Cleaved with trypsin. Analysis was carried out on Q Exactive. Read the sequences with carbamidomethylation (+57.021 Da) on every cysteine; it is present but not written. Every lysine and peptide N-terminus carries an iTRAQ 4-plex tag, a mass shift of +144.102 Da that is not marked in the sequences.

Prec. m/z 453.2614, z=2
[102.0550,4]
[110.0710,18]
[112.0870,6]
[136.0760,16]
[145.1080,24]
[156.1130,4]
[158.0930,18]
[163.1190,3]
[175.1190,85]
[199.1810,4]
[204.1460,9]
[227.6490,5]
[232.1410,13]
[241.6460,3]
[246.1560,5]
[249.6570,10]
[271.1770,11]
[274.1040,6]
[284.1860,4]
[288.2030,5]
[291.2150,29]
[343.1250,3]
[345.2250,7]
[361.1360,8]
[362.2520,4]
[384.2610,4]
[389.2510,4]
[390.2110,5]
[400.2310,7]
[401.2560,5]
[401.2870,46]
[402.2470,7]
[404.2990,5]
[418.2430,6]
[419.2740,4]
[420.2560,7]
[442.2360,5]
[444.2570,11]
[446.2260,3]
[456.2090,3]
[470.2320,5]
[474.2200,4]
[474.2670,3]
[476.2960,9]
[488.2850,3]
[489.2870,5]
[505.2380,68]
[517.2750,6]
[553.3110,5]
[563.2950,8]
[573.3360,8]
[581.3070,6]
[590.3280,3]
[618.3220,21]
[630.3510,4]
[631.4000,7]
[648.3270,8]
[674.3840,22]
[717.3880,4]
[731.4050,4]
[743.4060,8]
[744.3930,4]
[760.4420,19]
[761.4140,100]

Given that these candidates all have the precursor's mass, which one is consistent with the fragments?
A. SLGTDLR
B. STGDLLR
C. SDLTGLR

B
Matched b and y fragment ions: 8 for A, 10 for B and 7 for C.

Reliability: 99%
What each peak is: imm. R-NH3 112.0870, whole tag 145.1080, y1-NH3 158.0930, y1 175.1190, a1 204.1460, b1 232.1410, y4-H2O++ 249.6570, y2-NH3 271.1770, int(TGD) 274.1040, y2 288.2030, y3-NH3 384.2610, b3 390.2110, y3 401.2870, parent-H2O++ 444.2570, b4 505.2380, y5 573.3360, a5 590.3280, b5 618.3220, y6 674.3840, b6 731.4050